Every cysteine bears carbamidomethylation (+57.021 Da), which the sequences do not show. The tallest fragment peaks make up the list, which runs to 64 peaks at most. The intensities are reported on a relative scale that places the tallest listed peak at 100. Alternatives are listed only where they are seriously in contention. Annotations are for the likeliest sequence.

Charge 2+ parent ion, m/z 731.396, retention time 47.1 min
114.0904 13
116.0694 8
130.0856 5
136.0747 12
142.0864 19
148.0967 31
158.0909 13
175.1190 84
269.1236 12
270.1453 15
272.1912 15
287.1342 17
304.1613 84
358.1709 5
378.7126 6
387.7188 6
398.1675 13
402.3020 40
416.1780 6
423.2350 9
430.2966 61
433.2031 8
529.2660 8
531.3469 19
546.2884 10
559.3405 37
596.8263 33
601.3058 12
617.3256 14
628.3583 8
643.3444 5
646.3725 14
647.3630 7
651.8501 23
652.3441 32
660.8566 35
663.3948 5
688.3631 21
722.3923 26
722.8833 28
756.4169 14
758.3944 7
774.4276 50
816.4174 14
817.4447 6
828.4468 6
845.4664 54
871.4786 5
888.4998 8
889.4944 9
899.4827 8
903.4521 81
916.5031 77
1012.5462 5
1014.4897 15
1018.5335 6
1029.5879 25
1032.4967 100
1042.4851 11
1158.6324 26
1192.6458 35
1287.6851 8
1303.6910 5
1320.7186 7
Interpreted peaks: no assignments
Best hit: unknown

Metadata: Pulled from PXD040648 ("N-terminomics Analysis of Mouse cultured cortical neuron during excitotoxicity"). This sample is of Mus musculus origin. Recorded for this sample: strain: C57BL/6; material: primary cortical neurons (embryonic, 7 days in vitro); medium: neurobasal medium with B27; extract: N-terminal peptide enrichment (TAILS); fraction: fraction 1. The protease here was trypsin. Mass spectrometer: LTQ Orbitrap. Fragmentation method: HCD.